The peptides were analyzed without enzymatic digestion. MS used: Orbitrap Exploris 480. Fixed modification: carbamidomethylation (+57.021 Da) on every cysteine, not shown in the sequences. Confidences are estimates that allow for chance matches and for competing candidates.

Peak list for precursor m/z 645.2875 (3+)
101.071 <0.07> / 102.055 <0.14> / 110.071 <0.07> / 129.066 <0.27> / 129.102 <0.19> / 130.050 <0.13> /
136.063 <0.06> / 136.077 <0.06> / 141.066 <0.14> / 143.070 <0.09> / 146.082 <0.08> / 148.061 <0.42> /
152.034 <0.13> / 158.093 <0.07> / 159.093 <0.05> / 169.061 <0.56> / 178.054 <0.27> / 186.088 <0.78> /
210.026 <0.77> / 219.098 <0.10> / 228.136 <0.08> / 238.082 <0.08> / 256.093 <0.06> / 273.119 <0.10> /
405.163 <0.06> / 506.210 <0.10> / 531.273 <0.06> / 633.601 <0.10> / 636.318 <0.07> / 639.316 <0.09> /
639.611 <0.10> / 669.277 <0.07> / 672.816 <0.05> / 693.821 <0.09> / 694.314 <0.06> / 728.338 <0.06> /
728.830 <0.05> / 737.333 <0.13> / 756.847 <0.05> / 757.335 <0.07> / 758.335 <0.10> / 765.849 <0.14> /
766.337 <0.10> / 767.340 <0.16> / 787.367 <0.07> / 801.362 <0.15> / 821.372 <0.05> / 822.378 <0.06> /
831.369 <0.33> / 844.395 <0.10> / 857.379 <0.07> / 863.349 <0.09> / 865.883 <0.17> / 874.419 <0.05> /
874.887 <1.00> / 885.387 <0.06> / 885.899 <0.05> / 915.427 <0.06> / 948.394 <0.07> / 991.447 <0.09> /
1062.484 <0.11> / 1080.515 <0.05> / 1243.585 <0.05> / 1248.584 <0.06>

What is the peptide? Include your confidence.
#1 GQSGAGNNWAKGHYTEGAE (99%)

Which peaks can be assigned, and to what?
148.061 [y1]; 219.098 [y2]; 405.163 [y4]; 506.210 [y5]; 669.277 [y6]; 863.349 [y8]; 991.447 [y9]; 1062.484 [y10]; 767.340 [y14^2]; 831.369 [y16^2]; 874.887 [y17^2]; 186.088 [b2]; 273.119 [b3]; 130.050 [y1-H2O]; 758.335 [y14-H2O^2]; 865.883 [y17-H2O^2]; 169.061 [b2-NH3]; 256.093 [b3-NH3]; 885.387 [b18-NH3^2]; 158.093 [a2]; 639.611 [p-NH3^3]; 129.066 [internal-GA]; 101.071 [immonium Q]; 102.055 [immonium E]; 110.071 [immonium H]; 136.077 [immonium Y]; 159.093 [immonium W]

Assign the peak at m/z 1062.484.
The m/z 1062.484 peak is y10, meaning the last 10 residues (AKGHYTEGAE), charge 1+.

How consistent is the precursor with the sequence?
Theoretical m/z 645.2856; mass error +2.9 ppm.

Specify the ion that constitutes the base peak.
The ion y17^2 gives the peak at m/z 874.887; it corresponds to the last 17 residues (SGAGNNWAKGHYTEGAE), charge 2+.